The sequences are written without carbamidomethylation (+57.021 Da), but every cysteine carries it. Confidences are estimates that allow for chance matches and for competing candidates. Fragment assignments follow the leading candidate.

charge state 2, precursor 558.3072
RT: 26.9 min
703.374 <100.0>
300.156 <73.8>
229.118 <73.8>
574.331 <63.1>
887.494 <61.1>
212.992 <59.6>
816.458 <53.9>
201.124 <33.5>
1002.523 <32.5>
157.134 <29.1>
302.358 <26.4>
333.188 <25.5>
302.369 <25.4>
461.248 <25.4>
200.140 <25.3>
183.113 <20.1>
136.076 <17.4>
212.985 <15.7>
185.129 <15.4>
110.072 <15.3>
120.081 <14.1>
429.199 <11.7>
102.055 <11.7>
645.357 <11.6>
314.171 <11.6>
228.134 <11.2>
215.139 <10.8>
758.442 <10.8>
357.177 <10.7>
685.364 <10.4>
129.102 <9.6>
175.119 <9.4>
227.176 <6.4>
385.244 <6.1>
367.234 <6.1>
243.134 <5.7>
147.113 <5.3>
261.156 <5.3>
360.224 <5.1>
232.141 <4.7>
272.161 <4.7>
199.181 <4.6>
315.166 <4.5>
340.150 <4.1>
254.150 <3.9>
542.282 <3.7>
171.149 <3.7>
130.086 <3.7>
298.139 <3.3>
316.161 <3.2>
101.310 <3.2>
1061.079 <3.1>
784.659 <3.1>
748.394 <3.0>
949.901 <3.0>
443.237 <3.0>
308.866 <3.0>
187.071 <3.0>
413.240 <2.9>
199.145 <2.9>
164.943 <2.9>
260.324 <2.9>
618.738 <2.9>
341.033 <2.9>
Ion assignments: 175.119 is y1 +R, 232.141 is y2 +G, 333.188 is y3 +T, 461.248 is y4 +Q, 574.331 is y5 +L, 703.374 is y6 +E, 816.458 is y7 +L, 887.494 is y8 +A, 1002.523 is y9 +D, 229.118 is b2 +LD, 300.156 is b3 +A, 413.240 is b4 +L, 542.282 is b5 +E, 316.161 is y3-NH3, 443.237 is y4-H2O, 685.364 is y6-H2O, 201.124 is a2, 272.161 is a3, 385.244 is a4, 157.134 is internal AL-CO, 185.129 is internal AL, 187.071 is internal DA, 215.139 is internal LE-CO, 243.134 is internal LE, 314.171 is internal ALE, 429.199 is internal DALE, 102.055 is imm. E
Matches:
  LDALELQTGR, very strong
PTMs: none
Formula: C47H82N14O17
Calculated mass: 1114.5982 Da
Source protein: Outer membrane protein assembly factor BamB (bamB, Q5X521)
Residues: 208-217
Measured neutral mass: 1114.600 Da
Residues whose order the peaks leave open: none

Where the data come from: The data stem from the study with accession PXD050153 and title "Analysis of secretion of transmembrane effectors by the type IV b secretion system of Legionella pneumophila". The sample was prepared from Legionella pneumophila. Protein cleavage by trypsin. MS2 spectra: HCD, acquired on Q Exactive.